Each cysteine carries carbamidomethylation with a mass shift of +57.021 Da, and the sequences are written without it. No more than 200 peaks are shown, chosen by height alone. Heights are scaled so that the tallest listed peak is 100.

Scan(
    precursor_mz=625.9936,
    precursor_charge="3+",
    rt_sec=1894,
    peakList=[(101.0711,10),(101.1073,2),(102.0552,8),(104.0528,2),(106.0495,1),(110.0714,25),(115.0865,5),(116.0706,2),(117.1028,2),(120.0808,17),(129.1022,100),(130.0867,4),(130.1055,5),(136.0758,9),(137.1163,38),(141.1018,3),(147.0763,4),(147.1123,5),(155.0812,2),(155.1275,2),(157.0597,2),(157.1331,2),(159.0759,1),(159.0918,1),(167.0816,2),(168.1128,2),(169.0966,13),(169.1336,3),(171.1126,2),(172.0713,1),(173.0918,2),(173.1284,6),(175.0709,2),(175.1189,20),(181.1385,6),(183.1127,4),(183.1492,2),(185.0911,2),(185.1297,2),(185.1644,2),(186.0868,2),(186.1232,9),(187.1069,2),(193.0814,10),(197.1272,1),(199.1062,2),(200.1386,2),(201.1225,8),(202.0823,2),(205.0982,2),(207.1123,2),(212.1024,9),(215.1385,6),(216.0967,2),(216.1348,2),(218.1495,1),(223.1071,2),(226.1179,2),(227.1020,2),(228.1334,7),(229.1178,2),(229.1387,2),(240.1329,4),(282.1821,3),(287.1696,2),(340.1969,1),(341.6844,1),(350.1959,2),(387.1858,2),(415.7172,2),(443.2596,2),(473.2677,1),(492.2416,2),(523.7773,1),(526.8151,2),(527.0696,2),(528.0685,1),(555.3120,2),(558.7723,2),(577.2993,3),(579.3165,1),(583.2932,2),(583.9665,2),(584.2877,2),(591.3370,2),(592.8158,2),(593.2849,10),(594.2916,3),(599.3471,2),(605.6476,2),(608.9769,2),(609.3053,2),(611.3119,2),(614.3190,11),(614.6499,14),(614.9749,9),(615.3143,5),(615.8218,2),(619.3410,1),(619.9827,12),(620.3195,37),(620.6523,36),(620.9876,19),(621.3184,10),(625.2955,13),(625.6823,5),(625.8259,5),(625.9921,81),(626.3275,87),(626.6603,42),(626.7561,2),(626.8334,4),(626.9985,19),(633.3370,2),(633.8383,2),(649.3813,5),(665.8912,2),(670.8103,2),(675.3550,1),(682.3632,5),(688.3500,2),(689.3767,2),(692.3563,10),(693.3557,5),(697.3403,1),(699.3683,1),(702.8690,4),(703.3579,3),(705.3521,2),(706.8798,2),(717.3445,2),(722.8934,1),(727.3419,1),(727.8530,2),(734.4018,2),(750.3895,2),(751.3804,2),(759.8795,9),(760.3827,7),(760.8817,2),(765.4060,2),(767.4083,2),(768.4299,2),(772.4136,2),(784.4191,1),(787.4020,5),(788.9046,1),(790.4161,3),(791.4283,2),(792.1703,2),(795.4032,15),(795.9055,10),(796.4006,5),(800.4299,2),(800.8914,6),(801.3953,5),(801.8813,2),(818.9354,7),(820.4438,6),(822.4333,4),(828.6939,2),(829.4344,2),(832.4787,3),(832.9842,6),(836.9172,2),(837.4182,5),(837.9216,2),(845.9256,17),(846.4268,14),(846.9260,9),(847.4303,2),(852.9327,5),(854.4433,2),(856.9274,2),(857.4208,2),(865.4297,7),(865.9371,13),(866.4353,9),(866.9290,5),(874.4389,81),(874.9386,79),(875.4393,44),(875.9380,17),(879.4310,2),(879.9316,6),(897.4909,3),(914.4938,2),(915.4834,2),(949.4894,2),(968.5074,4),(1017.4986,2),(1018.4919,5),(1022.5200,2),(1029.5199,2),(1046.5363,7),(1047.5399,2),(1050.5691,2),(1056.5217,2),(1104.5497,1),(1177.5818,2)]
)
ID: KGTANARMPEKVTWMR
Certainty: 99%
Mods: none; Elemental formula: C80H134N26O22S2; Error: -0.9 ppm; Neutral mass: 1874.959 Da; Residues whose order the peaks leave open: A6-R7, W14-M15
Matched peaks:
| m/z | ion |
|---|---|
| 626.3275 | precursor+++ M+1 |
| 625.9921 | precursor+++ |
| 874.4389 | y15++ |
| 874.9386 | y15++ M+1 |
| 875.4393 | y15++ M+2 |
| 626.6603 | precursor+++ M+2 |
| 620.3195 | precursor-NH3+++ |
| 620.6523 | precursor-NH3+++ M+1 |
| 175.1189 | y1+ |
| 620.9876 | precursor-NH3+++ M+2 |
| 626.9985 | precursor+++ M+3 |
| 845.9256 | y14++ |
| 875.9380 | y15++ M+3 |
| 795.4032 | y13++ |
| 846.4268 | y14++ M+1 |
| 865.9371 | y15-NH3++ |
| 169.0966 | b2-NH3+ |
| 619.9827 | precursor-H2O+++ |
| 692.3563 | y5+ |
| 795.9055 | y13++ M+1 |
| 621.3184 | precursor-NH3+++ M+3 |
| 593.2849 | y4+ |
| 759.8795 | y12++ |
| 186.1232 | b2+ |
| 866.4353 | y15-NH3++ M+1 |
| 846.9260 | y14++ M+2 |
| 102.0552 | imm. E |
| 760.3827 | y12++ M+1 |
| 865.4297 | y15-H2O++ |
| 1046.5363 | y8+ |
| 820.4438 | y6+ |
| 796.4006 | y13++ M+2 |
| 682.3632 | b7-NH3+ |
| 693.3557 | y5+ M+1 |
| 837.4182 | y14-NH3++ |
| 702.8690 | y11++ |
| 594.2916 | y4+ M+1 |
| 104.0528 | imm. M |
| 836.9172 | y14-H2O++ |
| 583.2932 | y15+++ |
| 101.1073 | a1+ |
| 1056.5217 | b10+ |
| 1177.5818 | y9+ |
| 751.3804 | y12-NH3++ |
| 350.1959 | b7++ |
| 633.8383 | b12-NH3++ |
| 492.2416 | y3+ |
| 592.8158 | b11++ |
| 760.8817 | y12++ M+2 |
| 847.4303 | y14++ M+3 |
| 837.9216 | y14-NH3++ M+1 |
| 415.7172 | b8++ |
| 1047.5399 | y8+ M+1 |
| 287.1696 | b3+ |
| 1029.5199 | y8-NH3+ |
| 555.3120 | internal-PEKVT |
| 633.3370 | b12-H2O++ |
| 584.2877 | b11-NH3++ |
| 949.4894 | y7+ |
| 168.1128 | b2-H2O+ |
| 523.7773 | y8++ |
| 340.1969 | b4-H2O+ |
| 159.0918 | imm. W |
| 341.6844 | b7-NH3++ |

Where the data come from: The material is from Homo sapiens. Sample details: material: cell lysate; method: SILAC, Q Exactive; silac pair: MCF-10A vs MCF-7. The proteins had been digested by trypsin. Fragmentation type: HCD.